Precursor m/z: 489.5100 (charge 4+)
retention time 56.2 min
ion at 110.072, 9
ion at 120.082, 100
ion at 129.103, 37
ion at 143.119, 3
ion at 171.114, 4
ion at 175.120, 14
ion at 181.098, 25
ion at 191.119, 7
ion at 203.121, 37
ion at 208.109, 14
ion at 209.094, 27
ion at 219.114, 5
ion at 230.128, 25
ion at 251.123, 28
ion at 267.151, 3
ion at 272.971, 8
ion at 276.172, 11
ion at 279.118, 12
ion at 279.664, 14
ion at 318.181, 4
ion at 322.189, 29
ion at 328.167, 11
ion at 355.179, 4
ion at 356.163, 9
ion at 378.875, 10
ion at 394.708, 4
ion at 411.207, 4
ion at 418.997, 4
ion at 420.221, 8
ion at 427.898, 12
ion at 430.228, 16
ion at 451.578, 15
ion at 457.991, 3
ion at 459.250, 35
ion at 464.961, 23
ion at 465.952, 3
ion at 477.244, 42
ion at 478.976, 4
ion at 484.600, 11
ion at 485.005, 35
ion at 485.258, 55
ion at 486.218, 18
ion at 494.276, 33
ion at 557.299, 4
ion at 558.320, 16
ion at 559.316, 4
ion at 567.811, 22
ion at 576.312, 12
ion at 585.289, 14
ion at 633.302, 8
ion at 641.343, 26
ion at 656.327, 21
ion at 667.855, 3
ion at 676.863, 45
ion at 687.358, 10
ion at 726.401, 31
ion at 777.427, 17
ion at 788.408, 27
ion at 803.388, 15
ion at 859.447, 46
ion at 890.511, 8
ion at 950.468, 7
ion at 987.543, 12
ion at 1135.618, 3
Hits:
* QPFMVAFFKATEVHFR (confident)
Mods: none
Theoretical neutral mass: 1953.9924 Da
Intensity explained: 76%
Bonds covered: 12 of 15
Protein match: Bone morphogenetic protein 7 (BMP7, P18075)
Location: 274-289
Species: Homo sapiens
Measured neutral mass: 1954.011 Da
Assignments:
  175.120 y_1
  322.189 y_2
  459.250 y_3
  230.128 y_3^2
  558.320 y_4
  279.664 y_4^2
  687.358 y_5
  788.408 y_6
  394.708 y_6^2
  859.447 y_7
  430.228 y_7^2
  987.543 y_8
  494.276 y_8^2
  567.811 y_9^2
  378.875 y_9^3
  641.343 y_10^2
  427.898 y_10^3
  676.863 y_11^2
  451.578 y_11^3
  726.401 y_12^2
  484.600 y_12^3
  667.855 y_11-H2O^2
  208.109 b_2-H2O
  209.094 b_2-NH3
  355.179 b_3-H2O
  356.163 b_3-NH3
  486.218 b_4-H2O
  585.289 b_5-H2O
  656.327 b_6-H2O
  803.388 b_7-H2O
  950.468 b_8-H2O
  485.005 precursor-H2O^4
  143.119 VA-CO internal
  171.114 VA internal
  191.119 AF-CO internal
  219.114 AF internal
  251.123 FM-CO internal
  276.172 FK internal
  279.118 FM internal
  318.181 VAF internal
  110.072 Imm-H
  120.082 Imm-F
  485.258 precursor-H2O^4+i

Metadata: The specimen is from Homo sapiens. Protease for the digest: trypsin. Spectra were acquired by HCD fragmentation.